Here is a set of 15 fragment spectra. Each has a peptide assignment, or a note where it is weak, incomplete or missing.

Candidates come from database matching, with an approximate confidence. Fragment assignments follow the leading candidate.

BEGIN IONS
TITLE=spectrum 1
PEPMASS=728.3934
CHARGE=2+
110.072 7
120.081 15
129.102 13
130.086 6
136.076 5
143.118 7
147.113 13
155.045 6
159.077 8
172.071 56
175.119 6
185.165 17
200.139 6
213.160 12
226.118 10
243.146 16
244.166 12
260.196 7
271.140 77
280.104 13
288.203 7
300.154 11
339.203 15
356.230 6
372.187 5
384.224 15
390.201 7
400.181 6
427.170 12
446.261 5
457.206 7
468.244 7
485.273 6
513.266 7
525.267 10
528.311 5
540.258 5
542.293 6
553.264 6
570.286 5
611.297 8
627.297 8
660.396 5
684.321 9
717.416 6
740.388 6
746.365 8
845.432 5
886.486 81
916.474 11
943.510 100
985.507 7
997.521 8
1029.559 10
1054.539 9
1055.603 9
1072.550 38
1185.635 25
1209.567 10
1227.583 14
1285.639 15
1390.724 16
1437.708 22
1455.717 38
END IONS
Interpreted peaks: y1 147.113 | y2 260.196 | y3 446.261 | y5 660.396 | y6 717.416 | y8 943.510 | y9 1072.550 | y10 1185.635 | b2 172.071 | b3 271.140 | b4 384.224 | b5 513.266 | y1-H2O 129.102 | y1-NH3 130.086 | y9-H2O 1054.539 | b2-NH3 155.045 | a3 243.146 | a4 356.230 | a5 485.273 | int(GT) 159.077 | int(VL-CO) 185.165 | int(VL) 213.160 | int(IE(+57.02)) 300.154 | int(PEGTIE(+57.02)) 684.321
Sequences that fit:
#1 GNVLEPEGTIE(+57.02)IK: 0.75
#2 anything else: 0.25
Observed mass: 1454.772 Da

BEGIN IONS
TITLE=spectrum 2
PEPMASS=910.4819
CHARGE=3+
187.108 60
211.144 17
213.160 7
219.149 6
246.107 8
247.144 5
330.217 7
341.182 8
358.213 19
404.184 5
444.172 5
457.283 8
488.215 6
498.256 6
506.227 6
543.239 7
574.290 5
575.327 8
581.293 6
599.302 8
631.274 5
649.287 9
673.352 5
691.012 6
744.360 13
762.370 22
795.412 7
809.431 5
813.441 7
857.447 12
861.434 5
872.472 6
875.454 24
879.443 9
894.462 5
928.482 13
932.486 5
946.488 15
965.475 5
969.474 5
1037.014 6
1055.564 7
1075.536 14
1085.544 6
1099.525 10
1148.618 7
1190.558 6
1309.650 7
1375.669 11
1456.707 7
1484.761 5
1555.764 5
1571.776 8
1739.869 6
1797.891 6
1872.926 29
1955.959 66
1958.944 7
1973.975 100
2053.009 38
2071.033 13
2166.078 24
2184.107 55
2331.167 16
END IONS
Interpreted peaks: y2 187.108 | b3 246.107 | b5 506.227 | b6 649.287 | b7 762.370 | b8 875.454 | b9 946.488 | b10 1075.536 | b11 1190.558 | b13 1375.669 | b15 1571.776 | b17²⁺ 879.443 | b18 1872.926 | b19 1973.975 | b20 2071.033 | b21 2184.107 | b22 2331.167 | b4-H2O 341.182 | b5-H2O 488.215 | b6-H2O 631.274 | b7-H2O 744.360 | b8-H2O 857.447 | b9-H2O 928.482 | b17-H2O 1739.869 | b19-H2O 1955.959 | b20-H2O 2053.009 | b21-H2O 2166.078 | int(PL) 211.144 | int(VI) 213.160 | int(FV-CO) 219.149 | int(FV) 247.144 | int(PLF) 358.213 | int(IM(+15.99)E(+14.02)) 404.184 | int(PLFV) 457.283 | int(PVSVD) 498.256 | int(PVSVDT) 599.302
Sequences that fit:
#1 SGTIM(+15.99)E(+14.02)LLAEDGKPVSVDTPLFVIAP: 0.90
Elemental formula: C123H201N27O40S
Mass error: -0.2 ppm
Share of listed intensity explained: 80%
Observed mass: 2728.424 Da

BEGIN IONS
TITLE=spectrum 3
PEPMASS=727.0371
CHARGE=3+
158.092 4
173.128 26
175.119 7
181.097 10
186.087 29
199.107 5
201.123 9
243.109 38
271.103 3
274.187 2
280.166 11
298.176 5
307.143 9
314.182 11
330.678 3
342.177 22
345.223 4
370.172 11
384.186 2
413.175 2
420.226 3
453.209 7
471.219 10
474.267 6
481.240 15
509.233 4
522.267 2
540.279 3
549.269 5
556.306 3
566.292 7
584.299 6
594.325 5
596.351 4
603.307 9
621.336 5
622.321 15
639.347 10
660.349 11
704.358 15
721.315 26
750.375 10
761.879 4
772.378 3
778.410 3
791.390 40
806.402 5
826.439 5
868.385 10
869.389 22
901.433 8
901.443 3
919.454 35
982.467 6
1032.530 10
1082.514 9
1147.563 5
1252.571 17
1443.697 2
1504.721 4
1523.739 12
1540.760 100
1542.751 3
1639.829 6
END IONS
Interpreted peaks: y1 175.119 | y2 274.187 | y3 345.223 | y4 474.267 | y5 603.307 | y6 704.358 | y7 791.390 | y8 919.454 | y9 1032.530 | y14 1443.697 | y15 1540.760 | y16 1639.829 | b2 186.087 | b3 243.109 | b4 342.177 | b6 540.279 | b7 639.347 | b13 1147.563 | y8-H2O 901.433 | y15-NH3 1523.739 | y15-H2O²⁺ 761.879 | b6-H2O 522.267 | b7-H2O 621.336 | b7-NH3 622.321 | a2 158.092 | a4 314.182 | int(TV-CO) 173.128 | int(PT-H2O) 181.097 | int(PT) 199.107 | int(TV) 201.123 | int(VPT-H2O) 280.166 | int(VPT) 298.176 | int(PGSD(-18.01)GL) 509.233
Sequences that fit:
#1 NAGVPTVPGSD(-18.01)GLLQSTEEAVR: 0.75
#2 NAGVPTVPGS(-18.01)DGLLQSTEEAVR: 0.10
#3 anything else: 0.15
The doubt is over which residue is modified.
Observed mass: 2178.089 Da

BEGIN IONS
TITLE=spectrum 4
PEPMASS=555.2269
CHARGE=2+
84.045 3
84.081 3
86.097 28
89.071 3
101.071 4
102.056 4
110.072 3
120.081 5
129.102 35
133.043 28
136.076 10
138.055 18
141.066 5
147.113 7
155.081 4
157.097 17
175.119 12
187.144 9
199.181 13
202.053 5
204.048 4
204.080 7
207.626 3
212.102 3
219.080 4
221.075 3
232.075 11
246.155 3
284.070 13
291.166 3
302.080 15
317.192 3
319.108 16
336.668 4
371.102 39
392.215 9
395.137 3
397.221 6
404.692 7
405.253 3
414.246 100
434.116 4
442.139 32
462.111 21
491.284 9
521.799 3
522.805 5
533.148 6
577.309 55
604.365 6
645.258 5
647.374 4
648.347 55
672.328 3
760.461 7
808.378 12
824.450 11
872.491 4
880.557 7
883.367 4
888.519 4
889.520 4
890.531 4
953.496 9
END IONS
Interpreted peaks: y1 175.119 | y2 246.155 | y3 317.192 | y4 414.246 | y5 577.309 | y6 648.347 | y7 808.378 | y7²⁺ 404.692 | b3 302.080 | b4 462.111 | b5 533.148 | y4-NH3 397.221 | b3-H2O 284.070 | a4 434.116 | int(AC(+57.02)-CO) 204.080 | int(AC(+57.02)) 232.075 | int(SAC(+57.02)) 319.108 | int(C(+57.02)AY) 395.137 | imm. C(cam) 133.043 | imm. Y 136.076
Sequences that fit:
#1 C(+39.99)SAC(+57.02)AYPAAR: 0.70
#2 anything else: 0.30
Observed mass: 1108.439 Da

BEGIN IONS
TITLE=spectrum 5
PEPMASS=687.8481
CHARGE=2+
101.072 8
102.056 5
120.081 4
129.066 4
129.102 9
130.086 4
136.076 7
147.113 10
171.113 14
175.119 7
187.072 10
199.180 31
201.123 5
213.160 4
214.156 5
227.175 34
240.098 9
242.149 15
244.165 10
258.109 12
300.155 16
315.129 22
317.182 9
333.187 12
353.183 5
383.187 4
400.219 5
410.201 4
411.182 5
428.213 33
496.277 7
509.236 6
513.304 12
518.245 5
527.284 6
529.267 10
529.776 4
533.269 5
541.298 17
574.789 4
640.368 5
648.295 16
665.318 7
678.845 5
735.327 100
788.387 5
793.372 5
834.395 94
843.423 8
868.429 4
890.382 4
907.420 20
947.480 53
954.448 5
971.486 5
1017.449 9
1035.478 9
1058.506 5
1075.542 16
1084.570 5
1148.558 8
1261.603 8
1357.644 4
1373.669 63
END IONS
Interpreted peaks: y1 175.119 | y3 333.187 | y5 533.269 | y6 648.295 | y7 735.327 | y8 834.395 | y9 947.480 | y10 1075.542 | y12 1261.603 | b2 171.113 | b3 300.155 | b4 428.213 | b5 541.298 | b6 640.368 | y10-NH3 1058.506 | y10-H2O²⁺ 529.267 | b4-H2O 410.201 | a4 400.219 | a5 513.304 | prec-H2O²⁺ 678.845 | int(GE) 187.072 | int(LV) 213.160 | int(QL-CO) 214.156 | int(EQ-H2O) 240.098 | int(QL) 242.149 | int(EQ) 258.109 | int(GEQ) 315.129 | imm. Q 101.072 | imm. E 102.056
Sequences that fit:
#1 LGEQLVSS(+27.99)AEGTR: 0.90
Elemental formula: C56H95N17O23
Mass error: +2.2 ppm
Share of listed intensity explained: 61%
Observed mass: 1373.682 Da

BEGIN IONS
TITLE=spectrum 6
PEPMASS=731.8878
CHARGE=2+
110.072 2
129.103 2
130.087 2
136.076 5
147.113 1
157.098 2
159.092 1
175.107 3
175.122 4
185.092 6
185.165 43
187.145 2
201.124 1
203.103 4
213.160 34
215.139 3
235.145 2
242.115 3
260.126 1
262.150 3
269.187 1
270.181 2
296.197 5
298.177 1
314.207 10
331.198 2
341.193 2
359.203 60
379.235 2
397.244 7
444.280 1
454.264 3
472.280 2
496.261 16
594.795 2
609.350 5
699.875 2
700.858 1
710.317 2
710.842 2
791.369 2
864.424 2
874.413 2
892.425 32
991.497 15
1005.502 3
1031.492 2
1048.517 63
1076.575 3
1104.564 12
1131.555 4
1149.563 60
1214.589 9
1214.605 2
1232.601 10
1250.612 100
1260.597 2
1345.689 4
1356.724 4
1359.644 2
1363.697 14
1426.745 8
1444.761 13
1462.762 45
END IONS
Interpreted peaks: y1 175.122 | y2 262.150 | y3 359.203 | y4 496.261 | y5 609.350 | y8 892.425 | y9 991.497 | y10 1048.517 | y11 1149.563 | y12 1250.612 | y13 1363.697 | b2 213.160 | b3 314.207 | b5 472.280 | b11 1104.564 | y3-H2O 341.193 | y8-H2O 874.413 | y10-NH3 1031.492 | y11-H2O 1131.555 | y12-H2O 1232.601 | y13-H2O 1345.689 | b3-H2O 296.197 | b4-H2O 397.244 | b5-H2O 454.264 | a2 185.165 | a5 444.280 | a11 1076.575 | prec 1462.762 | int(GV-CO) 129.103 | int(GV) 157.098 | int(TT-CO) 175.107 | int(PS) 185.092 | int(LT-CO) 187.145 | int(TT) 203.103 | int(LT) 215.139 | int(TTG-H2O) 242.115 | int(TTG) 260.126 | imm. H 110.072
Sequences that fit:
#1 VLTTGVN(-17.03)GELHPSR: 0.70
#2 anything else: 0.30
Observed mass: 1461.761 Da

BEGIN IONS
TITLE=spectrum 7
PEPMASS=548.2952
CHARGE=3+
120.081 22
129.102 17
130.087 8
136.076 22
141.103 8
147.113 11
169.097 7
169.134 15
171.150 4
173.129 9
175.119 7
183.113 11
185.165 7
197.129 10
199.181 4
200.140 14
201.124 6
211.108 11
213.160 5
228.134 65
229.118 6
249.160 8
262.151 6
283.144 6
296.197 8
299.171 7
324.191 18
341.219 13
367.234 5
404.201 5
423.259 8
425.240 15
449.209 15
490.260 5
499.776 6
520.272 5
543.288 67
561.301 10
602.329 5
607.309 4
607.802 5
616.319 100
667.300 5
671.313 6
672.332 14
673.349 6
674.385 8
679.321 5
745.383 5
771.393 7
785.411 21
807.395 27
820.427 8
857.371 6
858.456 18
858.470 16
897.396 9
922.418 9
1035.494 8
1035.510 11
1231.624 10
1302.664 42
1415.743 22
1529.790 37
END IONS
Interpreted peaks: y1 147.113 | y5 520.272 | y8 785.411 | y9 922.418 | y10 1035.510 | y12 1231.624 | y12²⁺ 616.319 | y13 1302.664 | y14 1415.743 | y15 1529.790 | b2 228.134 | b3 341.219 | b8 858.470 | y1-H2O 129.102 | y1-NH3 130.087 | y12-H2O²⁺ 607.309 | y12-NH3²⁺ 607.802 | b2-NH3 211.108 | b3-NH3 324.191 | a2 200.140 | int(AP-CO) 141.103 | int(AP) 169.097 | int(PV-CO) 169.134 | int(VL-CO) 185.165 | int(PV) 197.129 | int(VL) 213.160 | int(NIA) 299.171
Sequences that fit:
#1 INIAPVLDPAPSSAQK plus a sodium ion in place of a proton (+21.982 Da), site not determined: 0.90
Observed mass: 1641.864 Da

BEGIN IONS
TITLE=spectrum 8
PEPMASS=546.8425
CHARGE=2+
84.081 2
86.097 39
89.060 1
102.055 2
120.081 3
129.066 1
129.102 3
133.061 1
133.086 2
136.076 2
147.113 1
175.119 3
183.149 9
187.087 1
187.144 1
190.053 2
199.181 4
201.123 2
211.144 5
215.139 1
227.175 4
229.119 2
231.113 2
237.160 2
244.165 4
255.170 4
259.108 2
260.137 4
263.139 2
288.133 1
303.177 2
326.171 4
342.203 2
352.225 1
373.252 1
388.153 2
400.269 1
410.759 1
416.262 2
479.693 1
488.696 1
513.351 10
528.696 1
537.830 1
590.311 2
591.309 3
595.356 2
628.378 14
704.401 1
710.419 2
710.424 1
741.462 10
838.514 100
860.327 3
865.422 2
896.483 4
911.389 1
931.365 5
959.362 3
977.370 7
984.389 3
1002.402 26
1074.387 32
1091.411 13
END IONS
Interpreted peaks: y1 147.113 | y2 244.165 | y3 400.269 | y4 513.351 | y5 628.378 | y6 741.462 | y7 838.514 | b2 255.170 | b3 352.225 | y1-H2O 129.102 | y7-H2O²⁺ 410.759 | b2-H2O 237.160 | b7-H2O²⁺ 416.262 | a2 227.175 | int(LP-CO) 183.149 | int(LD-CO) 201.123 | int(LP) 211.144 | int(LD) 229.119 | int(PLD) 326.171 | int(LDL) 342.203 | int(PLDLR) 595.356 | imm. K-NH3 84.081 | imm. L/I 86.097
Sequences that fit:
#1 (+27.99)-LLPLDLRPK: 0.80
#2 anything else: 0.20
Observed mass: 1091.670 Da

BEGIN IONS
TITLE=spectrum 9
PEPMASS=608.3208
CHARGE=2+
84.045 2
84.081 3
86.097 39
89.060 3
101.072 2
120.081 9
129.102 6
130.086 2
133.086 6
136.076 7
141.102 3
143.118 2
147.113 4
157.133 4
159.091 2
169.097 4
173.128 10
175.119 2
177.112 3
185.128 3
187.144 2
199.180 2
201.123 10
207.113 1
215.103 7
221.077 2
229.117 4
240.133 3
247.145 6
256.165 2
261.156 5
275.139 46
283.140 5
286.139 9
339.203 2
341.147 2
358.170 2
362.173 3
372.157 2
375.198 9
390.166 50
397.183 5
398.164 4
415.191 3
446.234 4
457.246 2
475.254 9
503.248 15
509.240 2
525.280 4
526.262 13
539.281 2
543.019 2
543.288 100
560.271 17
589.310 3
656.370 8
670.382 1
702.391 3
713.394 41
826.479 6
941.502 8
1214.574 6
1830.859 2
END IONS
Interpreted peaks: y1 147.113 | y2 261.156 | y3 375.198 | y4 446.234 | y5 543.288 | y6 656.370 | y7 713.394 | y8 826.479 | y9 941.502 | b2 275.139 | b3 390.166 | b4 503.248 | b5 560.271 | y1-H2O 129.102 | y1-NH3 130.086 | y3-NH3 358.170 | y5-NH3 526.262 | b3-H2O 372.157 | a2 247.145 | a3 362.173 | a4 475.254 | int(PA-CO) 141.102 | int(PA) 169.097 | int(DI-CO) 201.123 | int(VD) 215.103 | int(DI) 229.117 | int(PAN) 283.140 | int(DIG) 286.139 | int(GIPA) 339.203 | int(PANN) 397.183 | imm. K-NH3 84.081 | imm. L/I 86.097 | imm. F 120.081
Sequences that fit:
#1 (+27.99)-FVDIGIPANNK: 0.90
Elemental formula: C55H86N14O17
Mass error: -2.0 ppm
Share of listed intensity explained: 83%
Observed mass: 1214.627 Da

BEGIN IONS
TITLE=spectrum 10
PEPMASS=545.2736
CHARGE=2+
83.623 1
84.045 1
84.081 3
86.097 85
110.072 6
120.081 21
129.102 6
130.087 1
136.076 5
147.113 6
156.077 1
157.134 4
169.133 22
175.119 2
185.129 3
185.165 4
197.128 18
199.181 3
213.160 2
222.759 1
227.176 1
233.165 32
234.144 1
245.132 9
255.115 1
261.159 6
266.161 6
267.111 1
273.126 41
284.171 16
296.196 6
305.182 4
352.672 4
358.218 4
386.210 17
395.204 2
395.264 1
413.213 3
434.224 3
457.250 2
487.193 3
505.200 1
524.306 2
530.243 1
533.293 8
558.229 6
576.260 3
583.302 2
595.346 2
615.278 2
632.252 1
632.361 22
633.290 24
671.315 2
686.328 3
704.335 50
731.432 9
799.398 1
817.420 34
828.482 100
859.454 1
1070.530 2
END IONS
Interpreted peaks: y1 147.113 | y2 284.171 | y3 413.213 | y6 704.335 | y6²⁺ 352.672 | y7 817.420 | b2 273.126 | b3 386.210 | b4 457.250 | y1-H2O 129.102 | y1-NH3 130.087 | y2-H2O 266.161 | y3-H2O 395.204 | y6-H2O 686.328 | b2-H2O 255.115 | a2 245.132 | a3 358.218 | int(LA-CO) 157.134 | int(LA) 185.129 | int(IL-CO) 199.181 | int(IL) 227.176 | int(EH) 267.111 | int(GYEH) 487.193 | imm. E-H2O 84.045 | imm. K-NH3 84.081 | imm. L/I 86.097 | imm. H 110.072 | imm. Y 136.076
Sequences that fit:
#1 (+27.99)-MILAGYEHK: 0.85
#2 anything else: 0.15
Elemental formula: C49H76N12O14S
Mass error: +0.2 ppm
Share of listed intensity explained: 50%
Observed mass: 1088.533 Da

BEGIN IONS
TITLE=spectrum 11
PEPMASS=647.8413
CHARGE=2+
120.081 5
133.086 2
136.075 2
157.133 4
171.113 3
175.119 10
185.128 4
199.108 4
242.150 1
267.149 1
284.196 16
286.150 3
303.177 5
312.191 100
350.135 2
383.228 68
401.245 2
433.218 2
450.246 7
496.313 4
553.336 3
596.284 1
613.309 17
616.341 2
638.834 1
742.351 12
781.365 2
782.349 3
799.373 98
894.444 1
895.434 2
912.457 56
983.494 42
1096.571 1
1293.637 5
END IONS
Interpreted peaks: y1 175.119 | y2 303.177 | y3 450.246 | y4 613.309 | y5 742.351 | y6 799.373 | y7 912.457 | y8 983.494 | y9 1096.571 | b2 199.108 | b3 312.191 | b4 383.228 | b5 496.313 | b6 553.336 | y2-NH3 286.150 | y3-NH3 433.218 | y4-NH3 596.284 | y6-H2O 781.365 | y6-NH3 782.349 | y7-H2O 894.444 | y7-NH3 895.434 | a2 171.113 | a3 284.196 | prec-H2O²⁺ 638.834 | int(LA-CO) 157.133 | int(LA) 185.128 | int(ALG) 242.150 | int(GEY) 350.135 | imm. F 120.081 | imm. Y 136.075
Sequences that fit:
#1 (+27.99)-GLLALGEYFQR: 0.90
Elemental formula: C60H91N15O17
Mass error: -2.8 ppm
Share of listed intensity explained: 98%
Observed mass: 1293.668 Da

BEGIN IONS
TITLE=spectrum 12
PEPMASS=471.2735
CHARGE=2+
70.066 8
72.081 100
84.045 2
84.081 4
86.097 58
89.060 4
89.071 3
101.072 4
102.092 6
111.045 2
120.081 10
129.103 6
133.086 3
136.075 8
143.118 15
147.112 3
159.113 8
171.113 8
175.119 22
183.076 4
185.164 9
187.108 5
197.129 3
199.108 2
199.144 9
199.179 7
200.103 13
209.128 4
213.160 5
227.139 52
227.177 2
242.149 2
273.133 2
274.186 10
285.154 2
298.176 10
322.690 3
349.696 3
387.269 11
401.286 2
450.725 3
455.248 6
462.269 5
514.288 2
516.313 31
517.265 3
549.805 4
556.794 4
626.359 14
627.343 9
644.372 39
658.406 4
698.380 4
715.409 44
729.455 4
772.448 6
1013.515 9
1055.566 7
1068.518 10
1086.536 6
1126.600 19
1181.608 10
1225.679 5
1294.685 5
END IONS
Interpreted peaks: y1 175.119 | y2 274.186 | y3 387.269 | y4 516.313 | y5 644.372 | y5²⁺ 322.690 | y6 715.409 | b2 227.139 | b3 298.176 | y5-H2O 626.359 | y5-NH3 627.343 | y6-NH3 698.380 | y6-NH3²⁺ 349.696 | b2-H2O 209.128 | a2 199.144 | prec-H2O²⁺ 462.269 | int(VA-CO) 143.118 | int(VA) 171.113 | int(IV-CO) 185.164 | int(AQ) 200.103 | int(IV) 213.160 | imm. V 72.081 | imm. E-H2O 84.045 | imm. L/I 86.097 | imm. Q 101.072
Sequences that fit:
#1 (+27.99)-VVAQEIVR: 0.75
#2 anything else: 0.25
Observed mass: 940.532 Da

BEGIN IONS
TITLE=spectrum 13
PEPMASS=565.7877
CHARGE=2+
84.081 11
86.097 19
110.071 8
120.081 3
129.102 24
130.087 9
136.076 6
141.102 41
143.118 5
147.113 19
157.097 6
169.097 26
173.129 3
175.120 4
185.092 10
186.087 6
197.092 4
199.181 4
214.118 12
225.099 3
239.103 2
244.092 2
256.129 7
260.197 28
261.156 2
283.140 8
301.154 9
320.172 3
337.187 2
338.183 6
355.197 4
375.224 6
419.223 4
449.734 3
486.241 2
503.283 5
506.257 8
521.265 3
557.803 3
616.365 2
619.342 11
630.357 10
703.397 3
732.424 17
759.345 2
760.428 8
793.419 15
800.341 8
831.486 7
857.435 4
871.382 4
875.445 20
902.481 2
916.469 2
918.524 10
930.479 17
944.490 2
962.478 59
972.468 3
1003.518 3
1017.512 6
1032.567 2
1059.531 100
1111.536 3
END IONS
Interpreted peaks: y1 147.113 | y2 260.197 | y3 375.224 | y4 503.283 | y5 616.365 | y6 703.397 | y8 875.445 | y9 962.478 | y10 1059.531 | b2 169.097 | b3 256.129 | b9 871.382 | y1-H2O 129.102 | y1-NH3 130.087 | y8-H2O 857.435 | y10-H2O²⁺ 521.265 | a2 141.102 | int(PS-CO) 157.097 | int(PS) 185.092 | int(QD) 244.092 | imm. K-NH3 84.081 | imm. L/I 86.097
Sequences that fit:
#1 APSS(+27.99)GSIQDLK: 0.90
Elemental formula: C47H79N13O19
Mass error: -0.6 ppm
Share of listed intensity explained: 63%
Observed mass: 1129.561 Da

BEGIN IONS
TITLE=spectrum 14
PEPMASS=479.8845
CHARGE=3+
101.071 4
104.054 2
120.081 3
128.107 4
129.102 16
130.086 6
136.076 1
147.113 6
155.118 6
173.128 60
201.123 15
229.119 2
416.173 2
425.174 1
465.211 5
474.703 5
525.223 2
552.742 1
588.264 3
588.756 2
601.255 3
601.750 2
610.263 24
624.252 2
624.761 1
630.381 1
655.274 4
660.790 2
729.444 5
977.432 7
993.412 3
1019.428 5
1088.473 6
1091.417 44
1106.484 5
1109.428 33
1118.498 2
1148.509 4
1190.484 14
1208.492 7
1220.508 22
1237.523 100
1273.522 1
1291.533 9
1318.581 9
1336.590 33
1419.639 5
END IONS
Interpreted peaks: y1 147.113 | y9 1106.484 | y10 1237.523 | y11 1336.590 | b2 201.123 | b11 1291.533 | y1-H2O 129.102 | y1-NH3 130.086 | y9-H2O 1088.473 | y10-H2O²⁺ 610.263 | y11-H2O 1318.581 | b11-H2O 1273.522 | a2 173.128 | imm. M 104.054 | imm. F 120.081
Sequences that fit:
#1 TVMENFVAFVDK plus a calcium ion in place of two protons (+37.947 Da), site not determined: 0.35
#2 anything else: 0.65
Observed mass: 1436.632 Da

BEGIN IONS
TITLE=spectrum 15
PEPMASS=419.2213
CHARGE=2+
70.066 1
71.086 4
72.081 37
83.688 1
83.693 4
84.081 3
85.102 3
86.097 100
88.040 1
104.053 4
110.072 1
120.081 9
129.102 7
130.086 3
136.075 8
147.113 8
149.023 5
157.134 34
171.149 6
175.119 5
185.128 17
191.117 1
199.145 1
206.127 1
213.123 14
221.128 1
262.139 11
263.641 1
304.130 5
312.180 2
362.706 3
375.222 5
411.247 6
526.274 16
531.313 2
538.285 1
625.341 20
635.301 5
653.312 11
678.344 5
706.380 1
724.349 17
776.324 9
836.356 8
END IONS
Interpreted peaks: y1 147.113 | y2 262.139 | y3 375.222 | y4 538.285 | y5 653.312 | y6 724.349 | b2 185.128 | y1-H2O 129.102 | y1-NH3 130.086 | y5-H2O 635.301 | a2 157.134 | imm. K-NH3 84.081 | imm. L/I 86.097 | imm. D 88.040 | imm. Y 136.075
Sequences that fit:
#1 LAS(+27.99)YLDK: 0.90
Elemental formula: C38H60N8O13
Mass error: +0.1 ppm
Share of listed intensity explained: 57%
Observed mass: 836.428 Da

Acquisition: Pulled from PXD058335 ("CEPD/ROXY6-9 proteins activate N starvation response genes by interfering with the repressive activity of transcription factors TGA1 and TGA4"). The sample derives from Arabidopsis thaliana. Protein digestion was performed with trypsin. Acquired on Q Exactive HF. Peaks come from MaxQuant's processed lists, in which most multiply charged fragments are given as 1+.